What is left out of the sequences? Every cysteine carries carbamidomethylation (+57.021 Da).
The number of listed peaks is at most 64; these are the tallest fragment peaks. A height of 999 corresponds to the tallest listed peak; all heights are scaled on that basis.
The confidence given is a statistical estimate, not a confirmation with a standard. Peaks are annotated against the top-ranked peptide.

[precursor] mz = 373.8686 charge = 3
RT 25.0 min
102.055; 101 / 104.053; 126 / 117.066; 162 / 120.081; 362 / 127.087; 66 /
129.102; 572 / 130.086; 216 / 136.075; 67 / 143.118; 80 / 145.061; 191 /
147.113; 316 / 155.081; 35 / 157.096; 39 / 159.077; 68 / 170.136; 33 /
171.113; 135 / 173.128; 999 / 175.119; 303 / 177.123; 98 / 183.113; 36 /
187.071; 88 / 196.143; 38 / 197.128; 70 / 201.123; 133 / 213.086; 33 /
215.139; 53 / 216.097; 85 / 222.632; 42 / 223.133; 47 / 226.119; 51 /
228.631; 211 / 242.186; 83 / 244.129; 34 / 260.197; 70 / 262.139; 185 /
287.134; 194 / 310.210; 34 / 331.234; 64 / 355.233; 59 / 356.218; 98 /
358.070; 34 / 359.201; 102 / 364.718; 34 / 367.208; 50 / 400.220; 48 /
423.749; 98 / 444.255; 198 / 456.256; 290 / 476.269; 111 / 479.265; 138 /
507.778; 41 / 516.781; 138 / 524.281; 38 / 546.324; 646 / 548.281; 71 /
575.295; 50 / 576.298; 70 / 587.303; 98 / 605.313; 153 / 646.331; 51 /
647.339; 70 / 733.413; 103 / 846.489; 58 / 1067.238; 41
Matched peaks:
102.055: imm. E
117.066: a2
129.102: y1-H2O
130.086: y1-NH3
145.061: b2
147.113: y1
244.129: y2-H2O
262.139: y2
367.208: y6++
423.749: y7++
476.269: y4
479.265: y8-H2O++
507.778: y9-H2O++
516.781: y9++
587.303: y5-H2O
605.313: y5
733.413: y6
846.489: y7
First choice: SGELKETLDK, almost certain, 99%
Modified residues: none; Precursor mass error: +1.8 ppm; Share of listed intensity explained: 33%; Cleavages seen: 8 of 9; Source protein: Glutaredoxin domain-containing protein (AXG93_2269s1210, A0A176VIQ7); Protein positions: 182-191; Observed mass: 1118.584 Da

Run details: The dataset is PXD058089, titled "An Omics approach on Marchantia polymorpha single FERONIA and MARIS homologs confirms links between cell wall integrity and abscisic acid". Species of origin: Marchantia polymorpha. Conditions of this sample: run type: fraction series; material: thallus with rhizoids; pooled conditions: Tak-1, Tak-2, Mpfer-1, Mpmri-1; extract: strong cation exchange fractionation; fraction: SCX fraction 7. The proteins underwent trypsin digestion. How were the spectra acquired? On Q Exactive Plus, using HCD.